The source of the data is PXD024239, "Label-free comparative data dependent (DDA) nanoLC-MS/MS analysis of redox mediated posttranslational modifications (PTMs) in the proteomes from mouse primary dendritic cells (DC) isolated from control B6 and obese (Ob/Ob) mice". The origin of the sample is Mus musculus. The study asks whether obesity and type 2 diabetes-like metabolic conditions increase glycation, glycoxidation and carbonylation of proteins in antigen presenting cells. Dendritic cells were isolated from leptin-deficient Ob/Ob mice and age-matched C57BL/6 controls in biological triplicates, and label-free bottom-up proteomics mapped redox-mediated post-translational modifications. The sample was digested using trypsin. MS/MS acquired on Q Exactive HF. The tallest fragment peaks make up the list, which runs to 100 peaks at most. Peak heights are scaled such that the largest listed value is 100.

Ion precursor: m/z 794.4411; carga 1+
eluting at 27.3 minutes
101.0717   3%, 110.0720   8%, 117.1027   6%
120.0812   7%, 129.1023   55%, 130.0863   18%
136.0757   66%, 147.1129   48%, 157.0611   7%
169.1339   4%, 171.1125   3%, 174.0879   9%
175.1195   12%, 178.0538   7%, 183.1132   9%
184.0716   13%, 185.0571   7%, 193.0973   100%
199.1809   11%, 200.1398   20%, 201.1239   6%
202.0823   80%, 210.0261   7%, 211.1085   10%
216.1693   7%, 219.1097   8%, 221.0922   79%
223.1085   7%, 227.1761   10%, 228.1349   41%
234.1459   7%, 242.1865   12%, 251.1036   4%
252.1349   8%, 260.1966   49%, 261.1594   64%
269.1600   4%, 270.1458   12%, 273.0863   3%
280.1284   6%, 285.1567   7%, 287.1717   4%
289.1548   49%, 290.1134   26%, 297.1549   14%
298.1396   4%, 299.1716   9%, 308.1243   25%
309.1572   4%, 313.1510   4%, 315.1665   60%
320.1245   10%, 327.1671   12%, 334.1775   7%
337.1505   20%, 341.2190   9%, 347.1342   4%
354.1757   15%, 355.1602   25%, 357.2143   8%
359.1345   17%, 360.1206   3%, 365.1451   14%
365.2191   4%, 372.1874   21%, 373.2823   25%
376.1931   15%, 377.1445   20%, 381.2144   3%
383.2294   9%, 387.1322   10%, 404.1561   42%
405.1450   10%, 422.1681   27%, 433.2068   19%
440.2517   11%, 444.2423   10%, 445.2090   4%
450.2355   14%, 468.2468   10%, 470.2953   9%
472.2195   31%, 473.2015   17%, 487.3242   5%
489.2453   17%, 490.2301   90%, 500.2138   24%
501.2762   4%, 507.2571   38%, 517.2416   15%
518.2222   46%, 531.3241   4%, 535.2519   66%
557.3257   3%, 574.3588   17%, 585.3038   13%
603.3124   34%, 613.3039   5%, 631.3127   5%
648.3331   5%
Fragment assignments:
147.1129: y1
260.1966: y2
373.2823: y3
487.3242: y4
574.3588: y5
221.0922: b2
308.1243: b3
422.1681: b4
535.2519: b5
648.3331: b6
129.1023: y1-H2O
242.1865: y2-H2O
470.2953: y4-NH3
557.3257: y5-NH3
404.1561: b4-H2O
405.1450: b4-NH3
517.2416: b5-H2O
518.2222: b5-NH3
631.3127: b6-NH3
193.0973: a2
280.1284: a3
507.2571: a5
297.1549: int(SNL-H2O)
315.1665: int(SNL)
341.2190: int(NLL)
347.1342: int(YSN-H2O)
365.1451: int(YSN)
136.0757: immonium Y
Candidate: GYSNLLK
How sure: 99%
PTMs: none
Molecular formula: C36H59N9O11
Theoretical neutral mass: 793.4334 Da
Error: +0.5 ppm
Backbone bonds with an ion: 5 of 6
From protein: Probable ATP-dependent RNA helicase DDX5 (Ddx5, Q61656)
Measured neutral mass: 793.434 Da
Order taken from the database: G1-Y2